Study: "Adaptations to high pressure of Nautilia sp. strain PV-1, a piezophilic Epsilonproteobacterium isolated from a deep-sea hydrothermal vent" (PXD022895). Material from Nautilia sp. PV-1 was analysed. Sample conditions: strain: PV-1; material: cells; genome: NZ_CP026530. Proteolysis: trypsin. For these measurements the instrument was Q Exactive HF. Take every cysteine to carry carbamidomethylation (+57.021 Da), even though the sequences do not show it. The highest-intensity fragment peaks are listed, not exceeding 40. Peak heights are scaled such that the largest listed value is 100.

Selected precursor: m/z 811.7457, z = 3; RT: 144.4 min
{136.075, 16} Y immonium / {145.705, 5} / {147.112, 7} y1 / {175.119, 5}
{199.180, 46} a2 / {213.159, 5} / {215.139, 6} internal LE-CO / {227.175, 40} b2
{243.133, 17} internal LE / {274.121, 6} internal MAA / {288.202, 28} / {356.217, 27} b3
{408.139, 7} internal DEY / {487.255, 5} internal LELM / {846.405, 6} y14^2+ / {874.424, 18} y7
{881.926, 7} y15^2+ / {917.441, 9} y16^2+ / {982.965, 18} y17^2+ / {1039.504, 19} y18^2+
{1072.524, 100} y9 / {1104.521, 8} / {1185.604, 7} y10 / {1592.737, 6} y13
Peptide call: ILELMAAVDEYIPTPERDTEK
Reliability: 99%
Theoretical neutral mass: 2432.2145 Da | Precursor error: +0.3 ppm | Cleavages seen: 11 of 20 | Precursor neutral mass: 2432.215 Da | Residues the ladder does not order: D9-Y11, P13-T14, P15-E20